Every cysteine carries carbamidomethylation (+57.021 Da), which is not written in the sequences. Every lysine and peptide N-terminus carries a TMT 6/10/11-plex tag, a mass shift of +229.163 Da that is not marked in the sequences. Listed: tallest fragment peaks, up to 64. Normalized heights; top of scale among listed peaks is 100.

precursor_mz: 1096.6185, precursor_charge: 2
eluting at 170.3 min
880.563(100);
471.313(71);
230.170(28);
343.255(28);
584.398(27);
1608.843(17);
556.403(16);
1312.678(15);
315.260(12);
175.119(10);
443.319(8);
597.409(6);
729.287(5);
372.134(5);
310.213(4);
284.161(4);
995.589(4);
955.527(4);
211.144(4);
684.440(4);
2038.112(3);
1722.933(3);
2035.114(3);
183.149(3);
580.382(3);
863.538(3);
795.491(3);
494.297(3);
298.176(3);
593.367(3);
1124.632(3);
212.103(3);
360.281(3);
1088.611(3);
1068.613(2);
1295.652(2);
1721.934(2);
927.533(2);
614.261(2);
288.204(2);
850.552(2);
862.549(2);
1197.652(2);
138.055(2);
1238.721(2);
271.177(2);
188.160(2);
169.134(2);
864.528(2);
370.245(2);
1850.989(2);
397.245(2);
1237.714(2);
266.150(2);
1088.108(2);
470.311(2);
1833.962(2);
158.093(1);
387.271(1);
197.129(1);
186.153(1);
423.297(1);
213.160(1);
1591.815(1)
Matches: {"LQLPNCIEDPVSPIVLR": "99%"}
Mods: only the fixed ones; Theoretical neutral mass: 2191.2238 Da; Mass error: -0.6 ppm; Explained intensity: 95%; Cleavages seen: 13 of 16; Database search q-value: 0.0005; Observed mass: 2191.222 Da; Residues the ladder does not order: P4-N5, P10-V11, P13-I14
Peak labels:
| m/z | ion |
|---|---|
| 158.093 | y1-NH3 |
| 169.134 | PV-CO internal |
| 175.119 | y1 |
| 183.149 | LP-CO internal |
| 197.129 | PV internal |
| 211.144 | LP internal |
| 212.103 | PN internal |
| 213.160 | IV internal |
| 230.170 | cleaved tag |
| 266.150 | PVS-H2O internal |
| 271.177 | y2-NH3 |
| 284.161 | PVS internal |
| 288.204 | y2 |
| 298.176 | SPI internal |
| 310.213 | PIV internal |
| 315.260 | a1 |
| 343.255 | b1 |
| 370.245 | y3-NH3 |
| 372.134 | PNC internal |
| 387.271 | y3 |
| 397.245 | VSPI internal |
| 423.297 | PIVL internal |
| 443.319 | a2 |
| 471.313 | b2 |
| 494.297 | PVSPI internal |
| 556.403 | a3 |
| 580.382 | y5-NH3 |
| 584.398 | b3 |
| 593.367 | PVSPIV internal |
| 597.409 | y5 |
| 614.261 | PNCIE internal |
| 684.440 | y6 |
| 729.287 | PNCIED internal |
| 795.491 | b5 |
| 862.549 | y8-H2O |
| 863.538 | y8-NH3 |
| 880.563 | y8 |
| 927.533 | a6 |
| 955.527 | b6 |
| 995.589 | y9 |
| 1068.613 | b7 |
| 1088.108 | parent-NH3++ |
| 1088.611 | parent-NH3++ 13C |
| 1124.632 | y10 |
| 1197.652 | b8 |
| 1237.714 | y11 |
| 1238.721 | y11 13C |
| 1295.652 | b9-NH3 |
| 1312.678 | b9 |
| 1591.815 | y14-NH3 |
| 1608.843 | y14 |
| 1721.934 | y15 |
| 1722.933 | y15 13C |

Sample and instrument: Organism: Homo sapiens. Recorded for this sample: material: lung tissue; clinical group: never-smoker lung adenocarcinoma without EGFR or ALK alteration; extract: tryptic peptides, high-pH reversed-phase fraction, global proteome; fraction: 7. The peptides result from digestion with trypsin. Mass spectrometer: Q Exactive. Fragmentation method: HCD.